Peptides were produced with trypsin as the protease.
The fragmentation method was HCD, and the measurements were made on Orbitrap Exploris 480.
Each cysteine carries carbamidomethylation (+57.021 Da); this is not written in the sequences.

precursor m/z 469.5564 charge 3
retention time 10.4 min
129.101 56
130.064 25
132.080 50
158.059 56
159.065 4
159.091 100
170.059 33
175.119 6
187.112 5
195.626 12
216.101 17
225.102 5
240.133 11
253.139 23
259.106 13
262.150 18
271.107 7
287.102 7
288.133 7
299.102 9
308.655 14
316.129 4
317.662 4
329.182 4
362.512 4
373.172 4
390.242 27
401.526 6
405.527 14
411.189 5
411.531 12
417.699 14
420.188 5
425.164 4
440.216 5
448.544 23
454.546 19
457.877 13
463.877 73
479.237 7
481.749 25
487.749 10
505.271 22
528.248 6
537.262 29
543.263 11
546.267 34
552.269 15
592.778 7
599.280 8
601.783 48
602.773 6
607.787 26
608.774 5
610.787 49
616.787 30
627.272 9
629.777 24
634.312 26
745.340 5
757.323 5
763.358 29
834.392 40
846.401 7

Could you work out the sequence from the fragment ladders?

The neutral mass is 1405.647 Da for the 3+ precursor at m/z 469.5564.

y series, read from the C-terminus, starting from water plus a proton (19.018):
y1 175.119: +156.101 = R
y2 262.150: +87.031 = S
y3 390.242: +128.092 = K
y4 505.271: +115.029 = D
y5 634.312: +129.041 = E
y6 763.358: +129.046 = E
y7 834.392: +71.034 = A
Subtracting the last y ion from MH+: 572.26 = a stretch that the mass alone does not identify

These steps get as far as [572.26]AEEDKSR, leaving the gaps open.

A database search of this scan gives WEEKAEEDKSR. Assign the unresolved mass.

WEEK weighs 572.259, for the gap of 572.26.
Its calculated mass is 1405.647 Da, and the precursor gives 1405.647.

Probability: 99%
Fragment assignments:
- 159.091: Imm-W
- 175.119: y1
- 187.112: y3-NH3++
- 195.626: y3++
- 253.139: y4++
- 262.150: y2
- 288.133: a2
- 308.655: y5-H2O++
- 316.129: b2
- 317.662: y5++
- 329.182: internal EKA
- 373.172: y6-H2O++
- 390.242: y3
- 417.699: y7++
- 463.877: precursor-NH3+++
- 481.749: y8++
- 505.271: y4
- 537.262: y9-H2O++
- 546.267: y9++
- 601.783: y10-H2O++
- 610.787: y10++
- 627.272: b5-NH3
- 634.312: y5
- 745.340: y6-H2O
- 763.358: y6
- 834.392: y7